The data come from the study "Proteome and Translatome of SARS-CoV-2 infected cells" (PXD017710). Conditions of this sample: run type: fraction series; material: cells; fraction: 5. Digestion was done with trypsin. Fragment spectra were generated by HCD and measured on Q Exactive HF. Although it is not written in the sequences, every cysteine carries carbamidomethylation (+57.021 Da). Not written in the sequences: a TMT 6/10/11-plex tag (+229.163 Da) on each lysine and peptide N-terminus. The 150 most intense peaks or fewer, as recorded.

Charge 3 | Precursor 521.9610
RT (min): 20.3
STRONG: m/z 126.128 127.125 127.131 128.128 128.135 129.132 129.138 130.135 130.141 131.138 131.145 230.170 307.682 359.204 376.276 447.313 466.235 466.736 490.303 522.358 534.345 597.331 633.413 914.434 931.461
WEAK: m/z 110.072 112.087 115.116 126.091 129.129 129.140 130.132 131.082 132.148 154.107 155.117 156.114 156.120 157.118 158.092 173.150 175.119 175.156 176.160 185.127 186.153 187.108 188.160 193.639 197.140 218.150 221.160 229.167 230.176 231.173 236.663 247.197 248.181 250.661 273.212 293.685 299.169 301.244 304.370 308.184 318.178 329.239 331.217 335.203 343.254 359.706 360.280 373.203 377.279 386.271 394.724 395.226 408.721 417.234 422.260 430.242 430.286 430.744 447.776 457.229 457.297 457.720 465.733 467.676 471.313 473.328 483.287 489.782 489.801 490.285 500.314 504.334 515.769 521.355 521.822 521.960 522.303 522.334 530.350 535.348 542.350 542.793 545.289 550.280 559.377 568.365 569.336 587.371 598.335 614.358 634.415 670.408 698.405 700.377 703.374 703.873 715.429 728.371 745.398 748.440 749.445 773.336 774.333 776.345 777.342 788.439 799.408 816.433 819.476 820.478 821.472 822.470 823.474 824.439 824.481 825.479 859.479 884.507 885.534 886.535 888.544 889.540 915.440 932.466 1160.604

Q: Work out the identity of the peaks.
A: 112.09 imm R-NH3; 126.13 reporter ion; 127.13 reporter ion; 127.13 reporter ion; 128.13 reporter ion; 128.14 reporter ion; 129.13 reporter ion; 129.13 reporter ion; 129.14 reporter ion; 129.14 reporter ion; 130.13 reporter ion; 130.14 reporter ion; 130.14 reporter ion; 131.14 reporter ion; 131.15 reporter ion; 132.15 reporter ion M+1; 187.11 int VS; 193.64 b1^2; 230.17 cleaved tag; 231.17 cleaved tag M+1; 250.66 b2^2; 299.17 b3-NH3^2; 307.68 b3^2; 308.18 b3^2 M+1; 373.20 b4^2; 376.28 y1; 377.28 y1 M+1; 386.27 b1; 408.72 b5^2; 430.29 y2-NH3; 447.31 y2; 457.23 b6-H2O^2; 457.72 b6-NH3^2; 466.24 b6^2; 466.74 b6^2 M+1; 483.29 b2-NH3; 500.31 b2; 515.77 b7^2; 521.96 prec^3; 534.35 y3; 535.35 y3 M+1; 550.28 b8-H2O^2; 597.33 b3-NH3; 598.34 b3-NH3 M+1; 614.36 b3; 633.41 y4; 634.42 y4 M+1; 728.37 b4-NH3; 745.40 b4; 748.44 y5; 749.45 y5 M+1; 788.44 a5; 799.41 b5-NH3; 816.43 b5; 819.48 y6; 820.48 y6 M+1; 914.43 b6-NH3; 915.44 b6-NH3 M+1; 931.46 b6; 932.47 b6 M+1; 1160.60 y9-H2O

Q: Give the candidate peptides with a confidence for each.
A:
  RNNMADVSAK (99%)

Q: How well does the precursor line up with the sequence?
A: The theoretical m/z is 521.9608, which gives an error of +0.5 ppm.

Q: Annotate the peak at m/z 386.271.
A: You are looking at b1 at m/z 386.271, which corresponds to the first residue (R), charge 1+.

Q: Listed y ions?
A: y1, y2, y3, y4, y5 and y6.